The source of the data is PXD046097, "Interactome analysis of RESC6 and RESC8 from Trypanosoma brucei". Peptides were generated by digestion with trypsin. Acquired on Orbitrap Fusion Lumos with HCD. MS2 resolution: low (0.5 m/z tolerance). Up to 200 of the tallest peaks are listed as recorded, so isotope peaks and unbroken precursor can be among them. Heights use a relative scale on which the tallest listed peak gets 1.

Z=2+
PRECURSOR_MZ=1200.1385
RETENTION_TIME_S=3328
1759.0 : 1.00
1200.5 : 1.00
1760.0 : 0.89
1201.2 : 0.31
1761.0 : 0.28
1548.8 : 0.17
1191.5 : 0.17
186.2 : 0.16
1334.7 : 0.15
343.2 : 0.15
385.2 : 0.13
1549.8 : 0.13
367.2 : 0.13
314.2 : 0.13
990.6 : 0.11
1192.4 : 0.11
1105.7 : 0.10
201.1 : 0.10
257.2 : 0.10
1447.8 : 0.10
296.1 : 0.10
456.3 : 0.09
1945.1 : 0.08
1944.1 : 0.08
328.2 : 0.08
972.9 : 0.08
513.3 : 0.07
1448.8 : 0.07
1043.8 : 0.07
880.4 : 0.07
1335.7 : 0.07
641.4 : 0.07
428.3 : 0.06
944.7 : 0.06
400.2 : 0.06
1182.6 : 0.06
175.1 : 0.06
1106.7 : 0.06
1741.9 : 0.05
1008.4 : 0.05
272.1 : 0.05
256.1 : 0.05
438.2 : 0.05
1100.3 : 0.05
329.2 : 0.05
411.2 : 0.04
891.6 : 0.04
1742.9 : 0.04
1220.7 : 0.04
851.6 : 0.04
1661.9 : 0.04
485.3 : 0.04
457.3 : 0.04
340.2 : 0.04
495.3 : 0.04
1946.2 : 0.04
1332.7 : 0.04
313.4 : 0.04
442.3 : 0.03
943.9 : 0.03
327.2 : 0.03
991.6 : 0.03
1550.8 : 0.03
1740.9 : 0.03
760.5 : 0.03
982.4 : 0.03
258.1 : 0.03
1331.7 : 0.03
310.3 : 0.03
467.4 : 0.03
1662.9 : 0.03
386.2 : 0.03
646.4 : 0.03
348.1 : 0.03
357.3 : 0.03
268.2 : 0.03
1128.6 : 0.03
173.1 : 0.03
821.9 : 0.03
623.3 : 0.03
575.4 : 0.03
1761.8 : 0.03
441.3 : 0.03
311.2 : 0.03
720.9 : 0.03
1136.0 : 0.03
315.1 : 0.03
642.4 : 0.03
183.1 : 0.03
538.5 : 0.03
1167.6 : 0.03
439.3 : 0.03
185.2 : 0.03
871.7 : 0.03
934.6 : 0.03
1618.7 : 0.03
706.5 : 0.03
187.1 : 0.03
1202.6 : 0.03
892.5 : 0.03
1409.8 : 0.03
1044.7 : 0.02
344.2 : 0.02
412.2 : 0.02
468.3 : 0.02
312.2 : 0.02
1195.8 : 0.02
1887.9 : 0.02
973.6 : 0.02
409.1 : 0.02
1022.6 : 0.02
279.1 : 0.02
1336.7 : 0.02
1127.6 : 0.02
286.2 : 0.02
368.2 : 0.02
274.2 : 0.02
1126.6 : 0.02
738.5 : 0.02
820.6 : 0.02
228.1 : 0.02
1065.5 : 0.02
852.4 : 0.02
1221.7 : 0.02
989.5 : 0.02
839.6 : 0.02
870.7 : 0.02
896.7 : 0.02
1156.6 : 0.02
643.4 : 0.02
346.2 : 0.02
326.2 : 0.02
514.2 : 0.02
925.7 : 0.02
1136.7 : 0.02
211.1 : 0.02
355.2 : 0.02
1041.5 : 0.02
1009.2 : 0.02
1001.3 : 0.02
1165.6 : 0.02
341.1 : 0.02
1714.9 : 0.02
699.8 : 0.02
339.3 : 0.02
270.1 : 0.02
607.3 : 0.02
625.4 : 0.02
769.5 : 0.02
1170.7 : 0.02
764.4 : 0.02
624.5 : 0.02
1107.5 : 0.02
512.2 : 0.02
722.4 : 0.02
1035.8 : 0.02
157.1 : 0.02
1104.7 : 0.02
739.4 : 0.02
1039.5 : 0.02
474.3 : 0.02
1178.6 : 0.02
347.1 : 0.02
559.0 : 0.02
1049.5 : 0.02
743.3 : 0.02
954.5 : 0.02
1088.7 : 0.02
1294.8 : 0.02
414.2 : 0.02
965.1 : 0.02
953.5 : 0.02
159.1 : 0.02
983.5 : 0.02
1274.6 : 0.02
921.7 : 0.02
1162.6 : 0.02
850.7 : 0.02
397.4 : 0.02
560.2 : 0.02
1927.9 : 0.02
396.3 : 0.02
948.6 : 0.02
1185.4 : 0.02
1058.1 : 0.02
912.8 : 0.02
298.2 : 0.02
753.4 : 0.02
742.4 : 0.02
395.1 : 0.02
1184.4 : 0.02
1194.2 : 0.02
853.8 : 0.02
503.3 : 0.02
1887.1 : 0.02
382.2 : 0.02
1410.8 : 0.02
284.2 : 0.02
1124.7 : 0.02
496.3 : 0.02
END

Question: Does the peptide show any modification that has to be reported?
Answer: No reportable modification.

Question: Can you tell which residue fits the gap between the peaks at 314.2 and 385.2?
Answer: The gap equals 71.0 and corresponds to alanine (A), which has a residue mass of 71.0.

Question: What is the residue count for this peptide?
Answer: 23 residues.

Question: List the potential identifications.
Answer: EAIAAGKPITLNDDVMNATSLVR
Conf.: 0.99

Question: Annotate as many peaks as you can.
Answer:
* 1759.0 = y16
* 1760.0 = y16 isotope
* 1548.8 = y14
* 1191.5 = parent-18^2+
* 1334.7 = y12
* 385.2 = b4
* 1549.8 = y14 isotope
* 367.2 = b4-18
* 314.2 = b3
* 990.6 = y9
* 1105.7 = y10
* 201.1 = b2
* 257.2 = y2-17
* 1447.8 = y13
* 296.1 = b3-18
* 456.3 = b5
* 1945.1 = y18 isotope
* 1944.1 = y18
* 513.3 = b6
* 1448.8 = y13 isotope
* 1335.7 = y12 isotope
* 641.4 = b7
* 428.3 = a5
* 175.1 = y1
* 1106.7 = y10 isotope
* 1741.9 = y16-17
* 438.2 = b5-18
* 891.6 = y8
* 1742.9 = y16-17 isotope
* 1220.7 = y11
* 851.6 = b9
* 1661.9 = y15
* 485.3 = a6
* 495.3 = b6-18
* 991.6 = y9 isotope
* 1740.9 = y16-18
* 760.5 = y7
* 1662.9 = y15 isotope
* 386.2 = b4 isotope
* 646.4 = y6
* 357.3 = a4
* 173.1 = a2
* 623.3 = b7-18
* 575.4 = y5
* 642.4 = b7 isotope
* 183.1 = b2-18
* 934.6 = b10-18
* 1202.6 = y11-18
* 892.5 = y8 isotope
* 1409.8 = b14
* 973.6 = y9-17
* 286.2 = a3
* 368.2 = b4-18 isotope
* 274.2 = y2
* 738.5 = b8
* 852.4 = b9 isotope
* 1221.7 = y11 isotope
* 514.2 = b6 isotope
* 1410.8 = b14 isotope
* 496.3 = b6-18 isotope

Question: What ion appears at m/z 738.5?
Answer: The ion observed at m/z 738.5 is b8. It represents the first 8 residues (EAIAAGKP), charge 1+.

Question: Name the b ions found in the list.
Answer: b2, b3, b4, b5, b6, b7, b8, b9 and b14.

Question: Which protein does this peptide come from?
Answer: Uncharacterized protein (Tb09.160.4750, Q38ET1), residues 360 to 382.